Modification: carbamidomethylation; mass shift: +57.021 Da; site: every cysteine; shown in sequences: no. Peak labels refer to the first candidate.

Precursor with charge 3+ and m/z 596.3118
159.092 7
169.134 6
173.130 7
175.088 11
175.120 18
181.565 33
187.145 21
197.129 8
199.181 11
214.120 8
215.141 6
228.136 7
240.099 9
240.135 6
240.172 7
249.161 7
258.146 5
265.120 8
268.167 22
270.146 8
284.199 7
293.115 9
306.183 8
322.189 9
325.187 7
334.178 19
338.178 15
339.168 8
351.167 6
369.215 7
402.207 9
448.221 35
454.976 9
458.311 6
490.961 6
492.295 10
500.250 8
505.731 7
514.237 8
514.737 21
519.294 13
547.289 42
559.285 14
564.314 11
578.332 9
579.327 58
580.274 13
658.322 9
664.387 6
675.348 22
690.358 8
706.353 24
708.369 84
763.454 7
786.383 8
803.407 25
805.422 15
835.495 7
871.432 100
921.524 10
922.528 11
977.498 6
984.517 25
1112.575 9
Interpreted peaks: 175.120 = y(1) +R; 322.189 = y(2) +F; 492.295 = y(3) +K[+42.0106]; 579.327 = y(4) +S; 708.369 = y(5) +E; 871.432 = y(6) +Y; 984.517 = y(7) +L; 1112.575 = y(8) +Q; 334.178 = b(2) +K[+42.0106]Y; 448.221 = b(3) +N; 547.289 = b(4) +V; 675.348 = b(5) +Q; 338.178 = b(5)++; 803.407 = b(6) +Q; 402.207 = b(6)++; 690.358 = y(5)-H2O; 658.322 = b(5)-NH3; 786.383 = b(6)-NH3; 306.183 = a(2); 519.294 = a(4); 214.120 = int. NV; 228.136 = int. VQ; 240.135 = int. SK[+42.0106]-H2O; 258.146 = int. SK[+42.0106]; 265.120 = int. YE-CO; 293.115 = int. YE
Ranking:
#1 K[+42.0106]YNVQQLYESK[+42.0106]FR 0.85
Calculated mass: 1785.9050 Da
Mass error: +4.8 ppm
Cleavages seen: 11 of 12
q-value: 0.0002
From protein: tRNA acetyltransferase TAN1 (TAN1, P53072)
Protein positions: 268-280
Precursor neutral mass: 1785.914 Da

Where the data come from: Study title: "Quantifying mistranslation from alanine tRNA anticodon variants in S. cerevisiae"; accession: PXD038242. Derived from Saccharomyces cerevisiae. Bead-beating lysis, reduction/alkylation, LysC digestion (or Sulfo-NHS acetylation plus trypsin for Lys variants), C18 stage-tip desalting; C18 nanoLC 95-min gradient, Orbitrap Eclipse data-dependent HCD MS/MS. Conditions of this sample: material: cells; medium: medium lacking leucine and uracil. Proteins were digested with trypsin. MS instrument: Orbitrap Eclipse | fragmentation: HCD.